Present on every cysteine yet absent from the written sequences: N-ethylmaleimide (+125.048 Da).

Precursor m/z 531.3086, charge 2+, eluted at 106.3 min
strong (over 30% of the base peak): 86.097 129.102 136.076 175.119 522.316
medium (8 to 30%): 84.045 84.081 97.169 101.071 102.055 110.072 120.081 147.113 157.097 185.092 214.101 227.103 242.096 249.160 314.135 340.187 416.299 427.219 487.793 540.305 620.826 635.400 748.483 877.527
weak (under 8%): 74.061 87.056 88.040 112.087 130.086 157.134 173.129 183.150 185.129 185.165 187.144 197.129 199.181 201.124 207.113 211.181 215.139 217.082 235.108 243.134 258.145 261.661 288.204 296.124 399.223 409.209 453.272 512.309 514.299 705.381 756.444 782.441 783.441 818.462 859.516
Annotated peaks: 84.045 imm(E-18), 86.097 imm(L/I), 102.055 imm(E), 110.072 imm(H), 112.087 imm(R-17), 157.097 a2, 175.119 y1, 185.092 b2, 215.139 int. EL-28, 227.103 int. PE, 243.134 int. EL, 261.661 y4^2, 288.204 y2, 296.124 b3-18, 314.135 b3, 340.187 int. PEL, 399.223 a4, 409.209 b4-18, 427.219 b4, 453.272 int. PELI, 487.793 y8^2, 512.309 a5, 522.316 y4, 540.305 b5, 635.400 y5, 748.483 y6, 859.516 y7-18, 877.527 y7
Leading candidate: SPELIPHLR [very high, 99%]
Matched intensity: 64%
Backbone bonds with an ion: 7 of 8
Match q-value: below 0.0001

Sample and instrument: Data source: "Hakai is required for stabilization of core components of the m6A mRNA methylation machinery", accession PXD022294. Organism(s): Drosophila melanogaster. Sample details: strain: S2R+; material: cells; genotype: control knockdown (lacZ dsRNA). The sample was digested using trypsin. Measured on Q Exactive Plus (HCD).